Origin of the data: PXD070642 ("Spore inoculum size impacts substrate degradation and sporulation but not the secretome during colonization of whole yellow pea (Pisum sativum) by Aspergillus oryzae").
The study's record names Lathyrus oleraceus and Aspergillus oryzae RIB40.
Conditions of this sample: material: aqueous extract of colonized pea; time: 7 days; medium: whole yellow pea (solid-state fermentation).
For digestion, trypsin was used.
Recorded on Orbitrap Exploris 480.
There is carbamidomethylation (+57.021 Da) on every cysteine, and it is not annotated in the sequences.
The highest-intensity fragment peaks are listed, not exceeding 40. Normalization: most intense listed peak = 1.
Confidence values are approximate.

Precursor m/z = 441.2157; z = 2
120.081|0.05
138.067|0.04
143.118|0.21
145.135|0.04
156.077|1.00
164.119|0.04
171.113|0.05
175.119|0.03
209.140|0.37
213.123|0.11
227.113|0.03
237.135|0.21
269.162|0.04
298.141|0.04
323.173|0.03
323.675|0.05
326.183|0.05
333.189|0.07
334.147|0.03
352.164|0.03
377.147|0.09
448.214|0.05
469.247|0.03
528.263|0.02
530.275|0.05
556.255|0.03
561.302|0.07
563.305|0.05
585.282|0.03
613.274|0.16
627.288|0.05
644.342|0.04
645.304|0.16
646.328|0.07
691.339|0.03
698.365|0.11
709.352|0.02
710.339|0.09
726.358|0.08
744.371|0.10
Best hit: HVDGFGIH, probability 0.99
Formula: C40H56N12O11; Theoretical neutral mass: 880.4192 Da; Precursor error: -2.6 ppm; Explained intensity: 75%; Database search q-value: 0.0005; Source protein: Catalase B (catB, Q877A8); Taxon: Aspergillus oryzae; Neutral mass: 880.417 Da; Specificity: one end was not made by the enzyme
Fragment matches:
120.081 → imm(F)
138.067 → y1-H2O
143.118 → int. GI-CO
156.077 → y1
171.113 → int. GI
209.140 → a2
237.135 → b2
269.162 → y2
326.183 → y3
352.164 → b3
377.147 → int. DGFG
530.275 → y5
556.255 → b5
585.282 → a6
613.274 → b6
627.288 → y6-H2O
645.304 → y6
698.365 → a7
726.358 → b7
744.371 → y7